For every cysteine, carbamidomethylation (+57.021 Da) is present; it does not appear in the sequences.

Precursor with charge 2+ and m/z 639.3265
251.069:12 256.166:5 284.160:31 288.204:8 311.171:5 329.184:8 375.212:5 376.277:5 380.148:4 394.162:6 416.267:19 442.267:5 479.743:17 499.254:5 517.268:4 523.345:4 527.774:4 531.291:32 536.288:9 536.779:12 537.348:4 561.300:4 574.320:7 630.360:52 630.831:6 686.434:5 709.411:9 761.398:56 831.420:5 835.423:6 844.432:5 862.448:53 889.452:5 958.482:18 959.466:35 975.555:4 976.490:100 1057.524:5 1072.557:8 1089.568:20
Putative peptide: STINTMVDQLR (near certain, 99%)
Mods: none; Chemical formula: C52H92N16O19S; Monoisotopic mass: 1276.6445 Da; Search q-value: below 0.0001
Explained peaks:
976.49  y8+
761.40  y6+
862.45  y7+
630.36  y5+
959.47  y8-NH3+
531.29  y4+
284.16  b3-H2O+
1089.57  y9+
416.27  y3+
958.48  y8-H2O+
479.74  y8-H2O++
536.78  y9-NH3++
536.29  y9-H2O++
329.18  int(TIN)
1072.56  y9-NH3+
288.20  y2+
844.43  y7-H2O+
311.17  int(TIN-H2O)
499.25  b5-H2O+
517.27  b5+

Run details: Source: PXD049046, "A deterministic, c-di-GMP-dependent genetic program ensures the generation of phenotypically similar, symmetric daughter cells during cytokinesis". The sample was prepared from Myxococcus xanthus. Sample conditions: material: cells; treatment: biotin 100 µM and cephalexin 35 µg/ml; time: 4 h; medium: 1% CTT liquid medium; extract: streptavidin enrichment of biotinylated proteins, on-bead tryptic digest. Cleaved with trypsin. Setup: Orbitrap Exploris 480, HCD.